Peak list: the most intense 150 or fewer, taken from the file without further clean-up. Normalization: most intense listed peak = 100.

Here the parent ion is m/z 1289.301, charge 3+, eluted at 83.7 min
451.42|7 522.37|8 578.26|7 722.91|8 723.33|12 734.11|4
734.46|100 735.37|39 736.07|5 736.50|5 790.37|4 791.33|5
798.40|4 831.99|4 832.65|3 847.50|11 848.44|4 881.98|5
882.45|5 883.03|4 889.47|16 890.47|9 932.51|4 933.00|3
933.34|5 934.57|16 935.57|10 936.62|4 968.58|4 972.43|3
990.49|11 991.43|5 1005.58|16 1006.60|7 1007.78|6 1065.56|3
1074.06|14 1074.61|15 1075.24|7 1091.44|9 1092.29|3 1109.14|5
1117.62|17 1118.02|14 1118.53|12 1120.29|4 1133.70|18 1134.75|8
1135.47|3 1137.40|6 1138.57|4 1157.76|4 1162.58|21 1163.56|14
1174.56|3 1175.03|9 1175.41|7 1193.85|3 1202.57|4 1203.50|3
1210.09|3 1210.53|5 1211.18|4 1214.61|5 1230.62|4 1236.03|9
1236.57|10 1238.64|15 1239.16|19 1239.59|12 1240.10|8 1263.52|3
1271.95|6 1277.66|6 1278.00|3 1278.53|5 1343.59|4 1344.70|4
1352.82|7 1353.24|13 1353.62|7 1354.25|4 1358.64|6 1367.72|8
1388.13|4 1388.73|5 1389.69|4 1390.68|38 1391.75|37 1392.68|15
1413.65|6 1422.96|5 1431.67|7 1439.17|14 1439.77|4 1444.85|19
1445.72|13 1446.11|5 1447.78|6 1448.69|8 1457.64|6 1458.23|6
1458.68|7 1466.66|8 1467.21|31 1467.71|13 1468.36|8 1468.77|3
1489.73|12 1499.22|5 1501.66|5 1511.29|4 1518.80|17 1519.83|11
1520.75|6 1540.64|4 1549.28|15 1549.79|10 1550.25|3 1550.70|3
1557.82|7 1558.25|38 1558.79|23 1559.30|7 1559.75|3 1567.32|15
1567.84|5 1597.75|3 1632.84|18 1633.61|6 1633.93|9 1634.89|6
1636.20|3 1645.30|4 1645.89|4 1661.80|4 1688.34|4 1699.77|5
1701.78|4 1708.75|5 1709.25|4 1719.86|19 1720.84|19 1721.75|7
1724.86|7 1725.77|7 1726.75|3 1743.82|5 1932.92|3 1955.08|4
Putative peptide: [+304.2071]-DASPDVTTADIGANSPDATTGC[+57.0215]PDVQASLPDAK[+304.2071]
ID confidence: confident, 99%
Also possible: -
Theoretical neutral mass: 3864.8821 Da; Intensity explained: 48%; Backbone bonds with an ion: 22 of 32; Neutral mass: 3864.881 Da; Residues the ladder does not order: D1-A2, P4-D5, P16-T20, G21-C22, P23-V25, P30-D31
Peak assignments: y1 (451.42) | y2 (522.37) | y4 (734.46) | y5 (847.50) | y6 (934.57) | y7 (1005.58) | y8 (1133.70) | y11 (1444.85) | y11++ (722.91) | y13 (1661.80) | y18++ (1074.06) | y19++ (1117.62) | y20++ (1175.03) | y21++ (1210.09) | y22++ (1238.64) | y24++ (1352.82) | y26++ (1439.17) | y31++ (1688.34) | b3 (578.26) | b5 (790.37) | b6 (889.47) | b7 (990.49) | b8 (1091.44) | b9 (1162.58) | b10 (1277.66) | b11 (1390.68) | b12 (1447.78) | b13 (1518.80) | b14 (1632.84) | b15 (1719.86) | b27++ (1466.66) | y4 M+1 (735.37) | y5 M+1 (848.44) | b6 M+1 (890.47) | y6 M+1 (935.57) | b7 M+1 (991.43) | y7 M+1 (1006.60) | b8 M+1 (1092.29) | y8 M+1 (1134.75) | b9 M+1 (1163.56) | b11 M+1 (1391.75) | y11 M+1 (1445.72) | b13 M+1 (1519.83) | b15 M+1 (1720.84)

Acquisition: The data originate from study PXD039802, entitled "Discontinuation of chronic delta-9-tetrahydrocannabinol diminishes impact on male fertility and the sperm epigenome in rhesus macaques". Taxonomy: Macaca mulatta. Experimental condition: run type: fraction series; material: seminal fluid; mixed conditions: pre-THC, moderate THC, heavy THC and post-discontinuation samples plus pooled reference. Digestion was done with trypsin. The data come from Orbitrap Fusion. Fragment masses are of low resolution, good to about 0.5 m/z.